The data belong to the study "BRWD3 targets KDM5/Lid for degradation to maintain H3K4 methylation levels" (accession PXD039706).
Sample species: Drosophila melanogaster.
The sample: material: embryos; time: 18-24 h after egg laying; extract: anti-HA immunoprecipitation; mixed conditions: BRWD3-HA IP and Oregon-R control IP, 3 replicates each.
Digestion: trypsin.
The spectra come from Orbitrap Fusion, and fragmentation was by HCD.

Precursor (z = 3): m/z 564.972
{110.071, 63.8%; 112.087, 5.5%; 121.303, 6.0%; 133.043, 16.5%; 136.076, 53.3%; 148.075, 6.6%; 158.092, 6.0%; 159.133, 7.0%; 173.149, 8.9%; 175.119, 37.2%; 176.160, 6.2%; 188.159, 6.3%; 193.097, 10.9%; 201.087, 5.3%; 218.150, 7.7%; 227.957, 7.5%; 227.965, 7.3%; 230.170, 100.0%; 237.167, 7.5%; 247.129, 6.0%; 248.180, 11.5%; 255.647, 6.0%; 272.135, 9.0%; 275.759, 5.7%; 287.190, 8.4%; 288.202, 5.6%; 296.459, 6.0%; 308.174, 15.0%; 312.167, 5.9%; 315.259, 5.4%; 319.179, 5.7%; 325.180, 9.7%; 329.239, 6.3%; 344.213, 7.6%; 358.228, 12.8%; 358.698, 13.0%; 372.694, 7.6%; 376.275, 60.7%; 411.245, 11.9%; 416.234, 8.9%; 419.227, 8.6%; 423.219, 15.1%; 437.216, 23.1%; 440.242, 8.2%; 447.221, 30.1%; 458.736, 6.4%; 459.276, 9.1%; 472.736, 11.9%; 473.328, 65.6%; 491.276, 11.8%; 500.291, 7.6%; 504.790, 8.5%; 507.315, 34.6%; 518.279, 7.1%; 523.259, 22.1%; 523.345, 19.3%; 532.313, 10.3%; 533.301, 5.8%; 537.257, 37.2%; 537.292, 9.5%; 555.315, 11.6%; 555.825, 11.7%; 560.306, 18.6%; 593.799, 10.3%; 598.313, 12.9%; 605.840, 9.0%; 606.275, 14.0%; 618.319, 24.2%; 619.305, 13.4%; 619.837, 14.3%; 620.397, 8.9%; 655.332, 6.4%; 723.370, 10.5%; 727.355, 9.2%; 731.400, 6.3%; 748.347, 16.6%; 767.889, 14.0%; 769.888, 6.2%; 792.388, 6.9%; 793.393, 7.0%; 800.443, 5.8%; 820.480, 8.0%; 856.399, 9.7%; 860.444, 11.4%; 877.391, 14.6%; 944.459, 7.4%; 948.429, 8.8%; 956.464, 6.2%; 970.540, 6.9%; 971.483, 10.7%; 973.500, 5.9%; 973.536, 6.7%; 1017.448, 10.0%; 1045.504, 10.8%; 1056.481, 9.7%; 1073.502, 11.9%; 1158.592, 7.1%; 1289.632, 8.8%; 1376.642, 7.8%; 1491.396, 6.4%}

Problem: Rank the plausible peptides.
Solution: {"(tmt)-NRDEEAELMK(tmt)": "confident, 99%"}

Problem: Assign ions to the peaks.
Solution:
* 230.170 = tag ion
* 376.275 = y(1)+
* 537.257 = b(7)++
* 507.315 = y(2)+
* 437.216 = b(5)++
* 308.174 = b(3)++
* 598.313 = b(3)-NH3+
* 1073.502 = b(7)+
* 472.736 = b(6)++
* 1045.504 = a(7)+
* 593.799 = b(8)++
* 1056.481 = b(7)-NH3+
* 856.399 = b(5)-NH3+
* 727.355 = b(4)-NH3+
* 620.397 = y(3)+
* 820.480 = y(5)+
* 372.694 = b(4)++
* 344.213 = b(1)+
* 944.459 = b(6)+
* 112.087 = immonium R-NH3

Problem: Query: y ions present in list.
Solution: y1, y2, y3 and y5.

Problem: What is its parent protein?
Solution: NADH dehydrogenase [ubiquinone] 1 alpha subcomplex subunit 13 (ND-B16.6, Q9W402), residues 94 to 103.

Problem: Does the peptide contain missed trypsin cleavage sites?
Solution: Yes, 1; the enzyme did not cut after R2.